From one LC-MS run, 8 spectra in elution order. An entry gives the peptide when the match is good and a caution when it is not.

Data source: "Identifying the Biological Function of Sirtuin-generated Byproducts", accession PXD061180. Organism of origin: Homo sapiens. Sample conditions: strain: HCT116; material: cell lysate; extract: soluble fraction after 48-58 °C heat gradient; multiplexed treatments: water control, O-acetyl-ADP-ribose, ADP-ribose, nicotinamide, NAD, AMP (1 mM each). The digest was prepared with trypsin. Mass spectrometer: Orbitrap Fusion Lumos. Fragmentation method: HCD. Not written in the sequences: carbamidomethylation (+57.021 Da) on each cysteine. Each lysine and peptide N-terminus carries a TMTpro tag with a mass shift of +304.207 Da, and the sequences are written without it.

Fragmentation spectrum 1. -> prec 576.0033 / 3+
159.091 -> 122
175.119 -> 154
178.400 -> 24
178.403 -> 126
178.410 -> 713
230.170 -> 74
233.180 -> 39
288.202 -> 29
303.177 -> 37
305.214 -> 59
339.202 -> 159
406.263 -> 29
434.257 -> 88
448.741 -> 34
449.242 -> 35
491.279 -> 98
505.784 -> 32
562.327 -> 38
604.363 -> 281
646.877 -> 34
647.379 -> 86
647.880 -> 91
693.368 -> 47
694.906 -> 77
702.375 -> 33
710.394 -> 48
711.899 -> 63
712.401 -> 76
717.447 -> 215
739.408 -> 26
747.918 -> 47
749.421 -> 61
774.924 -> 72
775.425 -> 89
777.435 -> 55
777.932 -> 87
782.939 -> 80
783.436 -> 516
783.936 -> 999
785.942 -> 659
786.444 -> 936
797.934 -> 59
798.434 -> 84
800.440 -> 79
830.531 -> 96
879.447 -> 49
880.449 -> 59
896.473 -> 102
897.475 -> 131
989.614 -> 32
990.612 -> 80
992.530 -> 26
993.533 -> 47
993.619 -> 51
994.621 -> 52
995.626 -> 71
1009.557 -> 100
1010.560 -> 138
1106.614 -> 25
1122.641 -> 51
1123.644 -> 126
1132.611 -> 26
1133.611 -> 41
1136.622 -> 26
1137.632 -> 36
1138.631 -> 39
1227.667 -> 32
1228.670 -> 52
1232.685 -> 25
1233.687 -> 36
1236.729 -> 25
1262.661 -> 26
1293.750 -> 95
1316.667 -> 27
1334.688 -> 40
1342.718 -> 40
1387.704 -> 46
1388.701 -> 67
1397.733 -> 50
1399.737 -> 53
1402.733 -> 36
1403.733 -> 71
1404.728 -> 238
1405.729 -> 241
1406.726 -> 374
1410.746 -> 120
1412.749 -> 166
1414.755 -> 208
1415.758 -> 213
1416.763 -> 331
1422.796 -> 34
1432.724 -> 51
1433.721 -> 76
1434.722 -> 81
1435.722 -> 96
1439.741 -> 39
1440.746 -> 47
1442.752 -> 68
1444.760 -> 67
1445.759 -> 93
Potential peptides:
* QKEELWQR isolated at M+1 (prob. 0.40)
Annotated peaks:
- 159.091: W immonium
- 175.119: y1
- 303.177: y2
- 305.214: cleaved tag
- 562.327: b4++
- 646.877: y7++
- 647.379: y7++ 13C
- 647.880: y7++ 13C2
- 711.899: b6++
- 712.401: b6++ 13C
- 994.621: b3
- 995.626: b3 13C
- 1106.614: b4-NH3
- 1123.644: b4
- 1236.729: b5
- 1422.796: b6

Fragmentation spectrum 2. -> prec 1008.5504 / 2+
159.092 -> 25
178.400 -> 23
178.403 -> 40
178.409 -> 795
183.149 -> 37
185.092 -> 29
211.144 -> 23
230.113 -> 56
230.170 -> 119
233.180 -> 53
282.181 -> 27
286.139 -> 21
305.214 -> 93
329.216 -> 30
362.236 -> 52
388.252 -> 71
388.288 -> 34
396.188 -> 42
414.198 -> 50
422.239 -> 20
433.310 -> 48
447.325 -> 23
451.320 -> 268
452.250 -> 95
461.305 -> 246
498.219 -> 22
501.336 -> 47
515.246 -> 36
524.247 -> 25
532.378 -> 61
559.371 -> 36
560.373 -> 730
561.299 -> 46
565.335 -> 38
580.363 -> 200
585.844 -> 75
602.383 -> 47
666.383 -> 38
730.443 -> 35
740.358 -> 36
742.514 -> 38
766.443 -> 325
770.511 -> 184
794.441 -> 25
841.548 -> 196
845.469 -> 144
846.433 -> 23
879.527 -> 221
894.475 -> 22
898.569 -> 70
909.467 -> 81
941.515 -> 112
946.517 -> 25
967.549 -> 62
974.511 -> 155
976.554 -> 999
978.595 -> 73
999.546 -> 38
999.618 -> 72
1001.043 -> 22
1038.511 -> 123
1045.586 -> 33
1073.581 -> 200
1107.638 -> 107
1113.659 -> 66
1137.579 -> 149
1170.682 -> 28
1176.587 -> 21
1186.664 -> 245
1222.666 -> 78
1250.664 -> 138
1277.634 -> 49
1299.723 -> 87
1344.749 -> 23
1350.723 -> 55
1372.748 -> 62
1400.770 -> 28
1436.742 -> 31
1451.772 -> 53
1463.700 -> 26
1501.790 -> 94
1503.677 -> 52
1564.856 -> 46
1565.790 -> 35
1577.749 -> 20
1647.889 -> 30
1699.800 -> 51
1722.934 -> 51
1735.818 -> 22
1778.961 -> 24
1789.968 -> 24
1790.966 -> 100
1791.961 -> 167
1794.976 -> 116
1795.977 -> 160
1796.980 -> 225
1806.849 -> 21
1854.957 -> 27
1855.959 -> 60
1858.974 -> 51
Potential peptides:
* M[Oxidation]LTQDEVLWEK (prob. 0.99)
Error: -1.6 ppm; Matched intensity: 46%; Bond coverage: 10 of 10; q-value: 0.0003
Annotated peaks:
- 159.092: W immonium
- 305.214: cleaved tag
- 433.310: y1-H2O
- 451.320: y1
- 452.250: b1
- 501.336: b2-CH4SO
- 565.335: b2
- 580.363: y2
- 602.383: b3-CH4SO
- 666.383: b3
- 730.443: b4-CH4SO
- 766.443: y3
- 794.441: b4
- 845.469: b5-CH4SO
- 879.527: y4
- 909.467: b5
- 974.511: b6-CH4SO
- 976.554: parent-CH4SO++
- 978.595: y5
- 999.546: parent-H2O++
- 1038.511: b6
- 1073.581: b7-CH4SO
- 1107.638: y6
- 1137.579: b7
- 1186.664: b8-CH4SO
- 1222.666: y7
- 1250.664: b8
- 1350.723: y8
- 1372.748: b9-CH4SO
- 1436.742: b9
- 1451.772: y9
- 1501.790: b10-CH4SO
- 1564.856: y10
- 1565.790: b10

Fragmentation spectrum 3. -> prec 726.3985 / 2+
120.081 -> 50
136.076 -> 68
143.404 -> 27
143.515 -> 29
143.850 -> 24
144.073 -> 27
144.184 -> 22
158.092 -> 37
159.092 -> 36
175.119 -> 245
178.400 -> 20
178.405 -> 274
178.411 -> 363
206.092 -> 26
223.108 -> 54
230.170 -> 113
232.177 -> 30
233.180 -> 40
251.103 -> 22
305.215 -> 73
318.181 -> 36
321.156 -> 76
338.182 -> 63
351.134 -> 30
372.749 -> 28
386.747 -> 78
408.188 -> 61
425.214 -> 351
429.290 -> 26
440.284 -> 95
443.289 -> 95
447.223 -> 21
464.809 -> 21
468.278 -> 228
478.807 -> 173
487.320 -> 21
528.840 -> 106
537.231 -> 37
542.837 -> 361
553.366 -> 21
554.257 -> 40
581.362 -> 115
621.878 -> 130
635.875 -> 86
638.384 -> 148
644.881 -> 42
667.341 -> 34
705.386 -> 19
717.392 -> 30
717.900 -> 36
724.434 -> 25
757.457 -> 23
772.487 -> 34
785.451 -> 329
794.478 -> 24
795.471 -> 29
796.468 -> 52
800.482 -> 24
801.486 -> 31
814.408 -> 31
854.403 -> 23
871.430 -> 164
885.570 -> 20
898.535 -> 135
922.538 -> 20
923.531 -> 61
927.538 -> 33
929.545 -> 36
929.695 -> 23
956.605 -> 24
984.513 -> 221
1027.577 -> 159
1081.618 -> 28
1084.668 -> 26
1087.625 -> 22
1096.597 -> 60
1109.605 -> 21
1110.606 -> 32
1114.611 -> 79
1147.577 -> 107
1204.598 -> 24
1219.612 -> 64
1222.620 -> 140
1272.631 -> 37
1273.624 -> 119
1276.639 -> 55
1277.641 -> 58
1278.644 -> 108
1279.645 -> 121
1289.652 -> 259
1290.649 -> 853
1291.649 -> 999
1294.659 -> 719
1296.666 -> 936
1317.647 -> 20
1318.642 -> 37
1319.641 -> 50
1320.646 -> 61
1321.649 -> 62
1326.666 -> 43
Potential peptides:
* YIGFIESYR (prob. 0.99)
Error: +3.0 ppm; Matched intensity: 28%; Bond coverage: 8 of 8; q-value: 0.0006
Annotated peaks:
- 120.081: F immonium
- 136.076: Y immonium
- 158.092: y1-NH3
- 175.119: y1
- 305.215: cleaved tag
- 318.181: internal-IGF
- 321.156: y2-NH3
- 338.182: y2
- 408.188: y3-NH3
- 425.214: y3
- 440.284: a1
- 447.223: internal-GFIE
- 468.278: b1
- 537.231: y4-NH3
- 553.366: a2
- 554.257: y4
- 581.362: b2
- 638.384: b3
- 667.341: y5
- 717.392: parent-H2O++
- 717.900: parent-H2O++ 13C
- 757.457: a4
- 785.451: b4
- 814.408: y6
- 854.403: y7-NH3
- 871.430: y7
- 898.535: b5
- 984.513: y8
- 1027.577: b6
- 1096.597: b7-H2O
- 1114.611: b7

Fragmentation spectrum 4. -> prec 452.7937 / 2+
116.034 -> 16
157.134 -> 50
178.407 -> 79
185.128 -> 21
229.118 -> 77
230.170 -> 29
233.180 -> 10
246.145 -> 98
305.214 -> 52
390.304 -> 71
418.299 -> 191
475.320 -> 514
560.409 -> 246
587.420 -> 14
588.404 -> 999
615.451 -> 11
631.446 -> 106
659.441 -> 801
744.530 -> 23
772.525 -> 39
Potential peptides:
* AVLALGG (prob. 0.95)
Error: +1.6 ppm; Matched intensity: 86%; Bond coverage: 4 of 6; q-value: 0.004
Annotated peaks:
- 157.134: internal-LA-CO
- 185.128: internal-LA
- 246.145: y3
- 305.214: cleaved tag
- 475.320: b2
- 560.409: a3
- 588.404: b3
- 631.446: a4
- 659.441: b4
- 744.530: a5
- 772.525: b5

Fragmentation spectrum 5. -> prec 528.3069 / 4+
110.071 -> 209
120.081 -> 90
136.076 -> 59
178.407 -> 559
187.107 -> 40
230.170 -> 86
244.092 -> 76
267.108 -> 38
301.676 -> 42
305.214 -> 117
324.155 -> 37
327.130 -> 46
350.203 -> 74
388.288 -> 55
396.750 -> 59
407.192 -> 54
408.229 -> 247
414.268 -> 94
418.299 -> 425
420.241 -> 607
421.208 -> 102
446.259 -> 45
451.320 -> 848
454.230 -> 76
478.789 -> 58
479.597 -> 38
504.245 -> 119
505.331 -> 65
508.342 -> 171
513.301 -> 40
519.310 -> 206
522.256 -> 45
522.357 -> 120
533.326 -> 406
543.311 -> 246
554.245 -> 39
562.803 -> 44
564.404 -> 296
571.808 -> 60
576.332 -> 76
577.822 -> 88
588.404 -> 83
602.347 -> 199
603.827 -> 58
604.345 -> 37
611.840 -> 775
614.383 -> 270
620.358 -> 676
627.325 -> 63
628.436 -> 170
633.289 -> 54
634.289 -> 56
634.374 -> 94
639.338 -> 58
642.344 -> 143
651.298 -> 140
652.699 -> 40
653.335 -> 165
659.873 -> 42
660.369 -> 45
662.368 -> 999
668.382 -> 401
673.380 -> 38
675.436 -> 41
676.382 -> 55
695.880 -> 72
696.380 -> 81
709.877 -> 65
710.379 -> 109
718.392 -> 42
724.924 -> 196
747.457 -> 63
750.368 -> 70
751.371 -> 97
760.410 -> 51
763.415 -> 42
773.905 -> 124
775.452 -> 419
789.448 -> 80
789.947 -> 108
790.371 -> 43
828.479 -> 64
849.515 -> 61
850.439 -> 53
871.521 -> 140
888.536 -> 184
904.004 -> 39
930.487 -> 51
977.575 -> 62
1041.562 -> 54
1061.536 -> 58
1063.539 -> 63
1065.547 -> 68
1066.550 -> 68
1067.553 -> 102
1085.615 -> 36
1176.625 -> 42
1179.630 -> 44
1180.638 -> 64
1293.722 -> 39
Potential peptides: no reliable match

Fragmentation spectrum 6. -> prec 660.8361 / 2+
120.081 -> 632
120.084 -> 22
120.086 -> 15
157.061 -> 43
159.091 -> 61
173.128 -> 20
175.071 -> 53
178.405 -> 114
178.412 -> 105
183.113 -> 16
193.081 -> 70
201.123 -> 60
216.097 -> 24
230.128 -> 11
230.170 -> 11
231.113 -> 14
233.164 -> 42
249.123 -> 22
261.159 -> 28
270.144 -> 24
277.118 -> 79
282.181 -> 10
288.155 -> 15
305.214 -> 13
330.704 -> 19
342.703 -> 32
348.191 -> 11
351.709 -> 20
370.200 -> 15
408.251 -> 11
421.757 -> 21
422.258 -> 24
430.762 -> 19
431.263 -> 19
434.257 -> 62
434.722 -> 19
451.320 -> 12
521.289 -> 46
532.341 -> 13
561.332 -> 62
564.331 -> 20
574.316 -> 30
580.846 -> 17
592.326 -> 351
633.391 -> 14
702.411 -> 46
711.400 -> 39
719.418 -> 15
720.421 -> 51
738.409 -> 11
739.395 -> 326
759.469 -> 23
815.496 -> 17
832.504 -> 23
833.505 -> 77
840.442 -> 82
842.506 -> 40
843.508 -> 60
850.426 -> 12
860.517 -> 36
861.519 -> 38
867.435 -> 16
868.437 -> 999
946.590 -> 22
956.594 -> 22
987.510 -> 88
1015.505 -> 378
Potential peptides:
* ESAFEFLSS (prob. 0.99)
Error: +0.5 ppm; Matched intensity: 73%; Bond coverage: 7 of 8; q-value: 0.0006
Annotated peaks:
- 120.081: F immonium
- 173.128: internal-LS-CO
- 175.071: y2-H2O
- 183.113: internal-LS-H2O
- 193.081: y2
- 201.123: internal-LS
- 233.164: internal-FL-CO
- 249.123: internal-FE-CO
- 261.159: internal-FL
- 277.118: internal-FE
- 288.155: y3-H2O
- 305.214: cleaved tag
- 348.191: internal-FLS
- 434.257: b1
- 521.289: b2
- 564.331: a3
- 574.316: b3-H2O
- 592.326: b3
- 711.400: a4
- 739.395: b4
- 840.442: a5
- 850.426: b5-H2O
- 868.437: b5
- 987.510: a6
- 1015.505: b6

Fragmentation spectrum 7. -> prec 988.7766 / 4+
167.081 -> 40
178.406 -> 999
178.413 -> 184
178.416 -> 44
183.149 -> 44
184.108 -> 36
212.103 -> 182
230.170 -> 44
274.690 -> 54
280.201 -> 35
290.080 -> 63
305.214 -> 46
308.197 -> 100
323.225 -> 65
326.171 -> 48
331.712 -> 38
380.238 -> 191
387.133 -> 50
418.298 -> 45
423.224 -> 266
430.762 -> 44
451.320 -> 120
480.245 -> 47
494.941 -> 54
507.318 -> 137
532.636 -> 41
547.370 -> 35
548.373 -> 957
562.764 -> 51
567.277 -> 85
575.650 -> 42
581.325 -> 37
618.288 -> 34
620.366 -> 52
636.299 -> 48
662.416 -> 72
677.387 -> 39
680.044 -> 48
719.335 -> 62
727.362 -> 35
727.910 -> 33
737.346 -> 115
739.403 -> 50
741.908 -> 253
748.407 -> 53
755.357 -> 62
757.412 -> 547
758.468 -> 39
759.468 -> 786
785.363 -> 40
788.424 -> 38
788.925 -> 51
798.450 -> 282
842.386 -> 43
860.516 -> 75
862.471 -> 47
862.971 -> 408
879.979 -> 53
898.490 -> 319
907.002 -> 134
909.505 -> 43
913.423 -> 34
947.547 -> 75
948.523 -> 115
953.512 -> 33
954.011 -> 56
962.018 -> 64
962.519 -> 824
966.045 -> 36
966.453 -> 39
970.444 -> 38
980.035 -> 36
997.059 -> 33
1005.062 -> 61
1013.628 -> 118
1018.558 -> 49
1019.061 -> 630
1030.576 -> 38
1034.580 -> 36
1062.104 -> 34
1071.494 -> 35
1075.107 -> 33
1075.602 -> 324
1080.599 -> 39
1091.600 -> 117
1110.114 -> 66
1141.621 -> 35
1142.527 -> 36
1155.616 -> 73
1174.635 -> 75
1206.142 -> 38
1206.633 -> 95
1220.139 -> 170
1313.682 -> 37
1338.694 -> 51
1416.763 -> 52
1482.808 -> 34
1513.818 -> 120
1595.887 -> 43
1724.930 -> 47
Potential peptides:
* FEKPENEIEAQLICEPPIN[Deamidated]GSSTPNPK (prob. 0.90)
Error: +0.4 ppm; Matched intensity: 69%; Bond coverage: 23 of 26
Annotated peaks:
- 184.108: internal-PN-CO
- 212.103: internal-PN
- 274.690: y2++
- 290.080: internal-CE
- 305.214: cleaved tag
- 308.197: internal-PPI
- 326.171: internal-PIN[Deamidated]
- 331.712: y3++
- 380.238: y4++
- 387.133: internal-CEP
- 423.224: internal-PPIN[Deamidated]
- 430.762: y5++
- 451.320: y1
- 480.245: internal-PPIN[Deamidated]G
- 507.318: b3++
- 548.373: y2
- 567.277: internal-PPIN[Deamidated]GS
- 581.325: b2
- 620.366: b5++
- 662.416: y3
- 677.387: b6++
- 741.908: b7++
- 748.407: y12-H2O++
- 757.412: y12++
- 759.468: y4
- 798.450: b8++
- 860.516: y5
- 862.971: b9++
- 898.490: b10++
- 947.547: y6
- 953.512: b11-H2O++
- 954.011: b11-NH3++
- 962.519: b11++
- 1013.628: b3
- 1019.061: b12++
- 1034.580: y7
- 1075.602: b13++
- 1091.600: y8
- 1155.616: b14++
- 1206.633: y9
- 1220.139: b15++
- 1416.763: y11
- 1482.808: b7
- 1513.818: y12
- 1595.887: b8
- 1724.930: b9

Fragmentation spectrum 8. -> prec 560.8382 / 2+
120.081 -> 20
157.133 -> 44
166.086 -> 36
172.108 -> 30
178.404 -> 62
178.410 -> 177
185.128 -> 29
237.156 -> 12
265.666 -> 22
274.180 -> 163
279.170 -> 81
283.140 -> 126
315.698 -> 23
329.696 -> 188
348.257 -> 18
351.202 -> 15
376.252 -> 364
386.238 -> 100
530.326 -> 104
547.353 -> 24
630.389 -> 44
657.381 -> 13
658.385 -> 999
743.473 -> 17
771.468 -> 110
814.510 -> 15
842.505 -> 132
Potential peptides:
* APGQLALF (prob. 0.99)
Error: +0.5 ppm; Matched intensity: 72%; Bond coverage: 6 of 7; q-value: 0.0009
Annotated peaks:
- 120.081: F immonium
- 157.133: internal-LA-CO
- 166.086: y1
- 185.128: internal-LA
- 279.170: y2
- 283.140: internal-PGQ
- 348.257: a1
- 376.252: b1
- 530.326: b3
- 630.389: a4
- 658.385: b4
- 743.473: a5
- 771.468: b5
- 814.510: a6
- 842.505: b6